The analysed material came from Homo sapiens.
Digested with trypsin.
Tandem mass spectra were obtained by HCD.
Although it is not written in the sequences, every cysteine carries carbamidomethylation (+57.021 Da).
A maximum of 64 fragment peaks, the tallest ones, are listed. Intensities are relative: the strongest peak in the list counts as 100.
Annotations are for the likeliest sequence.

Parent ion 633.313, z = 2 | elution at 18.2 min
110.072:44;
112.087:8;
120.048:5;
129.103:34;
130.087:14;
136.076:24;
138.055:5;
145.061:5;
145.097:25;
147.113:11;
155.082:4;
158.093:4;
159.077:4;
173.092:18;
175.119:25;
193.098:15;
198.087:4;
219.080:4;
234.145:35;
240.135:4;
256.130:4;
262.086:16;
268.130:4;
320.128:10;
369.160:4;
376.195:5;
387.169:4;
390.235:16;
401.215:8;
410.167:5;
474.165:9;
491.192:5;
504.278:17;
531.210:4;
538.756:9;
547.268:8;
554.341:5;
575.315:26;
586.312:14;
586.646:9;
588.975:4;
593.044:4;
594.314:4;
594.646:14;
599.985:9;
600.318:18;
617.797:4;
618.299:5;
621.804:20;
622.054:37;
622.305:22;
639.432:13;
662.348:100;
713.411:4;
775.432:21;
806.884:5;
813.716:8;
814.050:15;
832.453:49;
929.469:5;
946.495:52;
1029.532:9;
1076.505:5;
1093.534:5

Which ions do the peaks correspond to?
{"147.113": "y1 +K", "234.145": "y2 +S", "390.235": "y4 +GV", "504.278": "y5 +N", "575.315": "y6 +A", "662.348": "y7 +S", "775.432": "y8 +I", "832.453": "y9 +G", "946.495": "y10 +N", "1093.534": "y11 +M(+15.99)", "547.268": "y11(2+)", "173.092": "b2 +TA", "320.128": "b3 +M(+15.99)", "491.192": "b5 +NG", "129.103": "y1-H2O", "130.087": "y1-NH3", "929.469": "y10-NH3", "1029.532": "y11-CH4SO", "1076.505": "y11-NH3", "538.756": "y11-NH3(2+)", "155.082": "b2-H2O", "256.130": "b3-CH4SO", "474.165": "b5-NH3", "145.097": "a2", "159.077": "int SA", "219.080": "int AM(+15.99)", "262.086": "int M(+15.99)N"}

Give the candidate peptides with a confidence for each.
* TAM(+15.99)NGISANGVSK, high

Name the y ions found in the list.
y1, y2, y4, y5, y6, y7, y8, y9, y10 and y11.